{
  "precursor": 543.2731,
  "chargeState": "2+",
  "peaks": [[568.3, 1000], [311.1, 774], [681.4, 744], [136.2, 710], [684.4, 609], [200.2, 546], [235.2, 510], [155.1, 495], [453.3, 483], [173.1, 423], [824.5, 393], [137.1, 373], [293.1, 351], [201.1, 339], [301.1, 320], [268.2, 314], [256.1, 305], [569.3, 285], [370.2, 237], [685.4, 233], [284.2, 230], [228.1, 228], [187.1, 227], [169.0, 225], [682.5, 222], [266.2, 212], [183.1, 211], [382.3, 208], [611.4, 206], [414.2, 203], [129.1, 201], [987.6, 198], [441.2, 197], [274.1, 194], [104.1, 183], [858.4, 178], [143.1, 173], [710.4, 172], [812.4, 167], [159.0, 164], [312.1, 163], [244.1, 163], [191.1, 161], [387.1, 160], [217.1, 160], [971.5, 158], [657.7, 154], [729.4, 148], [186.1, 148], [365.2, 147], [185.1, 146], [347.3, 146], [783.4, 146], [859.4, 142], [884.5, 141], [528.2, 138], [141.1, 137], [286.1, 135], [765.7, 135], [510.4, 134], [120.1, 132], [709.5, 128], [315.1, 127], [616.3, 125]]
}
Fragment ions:
y1: 155.1
y2: 268.2
y3: 382.3
y4: 453.3
y5: 568.3
y6: 681.4
y7: 812.4
b2: 187.1
b3: 274.1
b2-H2O: 169.0
b3-H2O: 256.1
b4-H2O: 387.1
a2: 159.0
immonium M: 104.1
y5 M+1: 569.3
y6 M+1: 682.5
Top hit: EGSMIDANLK(+8)
Probability correct: 99%
Theoretical neutral mass: 1084.5314 Da | Mass error: +0.2 ppm | Bond coverage: 8 of 9 | Protein match: Conserved oligomeric Golgi complex subunit 4 (COG4, Q9H9E3) | Position in protein: 177-186 | Organism: Homo sapiens | Measured neutral mass: 1084.532 Da

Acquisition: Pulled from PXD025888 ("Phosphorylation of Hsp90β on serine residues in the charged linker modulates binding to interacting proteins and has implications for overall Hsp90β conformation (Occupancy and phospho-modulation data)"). The sample comes from Homo sapiens. Instrument = Orbitrap Fusion. Fragment masses are of low resolution, good to about 0.5 m/z.